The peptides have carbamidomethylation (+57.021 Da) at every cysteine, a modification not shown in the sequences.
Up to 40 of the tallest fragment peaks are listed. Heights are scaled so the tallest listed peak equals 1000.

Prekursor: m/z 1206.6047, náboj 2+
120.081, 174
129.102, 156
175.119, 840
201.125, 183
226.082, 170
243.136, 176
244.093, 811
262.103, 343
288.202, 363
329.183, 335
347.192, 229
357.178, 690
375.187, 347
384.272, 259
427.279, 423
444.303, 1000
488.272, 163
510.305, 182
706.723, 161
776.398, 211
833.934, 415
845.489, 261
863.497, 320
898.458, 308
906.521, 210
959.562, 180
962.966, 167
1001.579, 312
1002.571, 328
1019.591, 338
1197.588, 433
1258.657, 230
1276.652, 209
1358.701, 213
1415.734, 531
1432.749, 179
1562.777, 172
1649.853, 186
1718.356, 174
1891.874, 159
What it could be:
1. SSSLLEESFGGPSDIIYADLRR - probable
Elemental formula: C105H166N28O37 | Theoretical neutral mass: 2411.1969 Da | Precursor error: -0.8 ppm | Explained intensity: 73%
Fragment assignments:
120.081 → imm. F
175.119 → y1
201.125 → int. SL
244.093 → b3-H2O
262.103 → b3
347.192 → a4
357.178 → b4-H2O
375.187 → b4
427.279 → y3-NH3
444.303 → y3
488.272 → b5
776.398 → y6-NH3
833.934 → y15²⁺
898.458 → y16²⁺
906.521 → y7
962.966 → y17²⁺
1001.579 → y8-H2O
1002.571 → y8-NH3
1019.591 → y8
1197.588 → parent-H2O²⁺
1358.701 → y12-NH3
1415.734 → y13-NH3
1432.749 → y13
1562.777 → y14-NH3
1649.853 → y15-NH3

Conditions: Experimental condition: run type: standard. Fragmentation type: HCD. Material: synthetic peptides.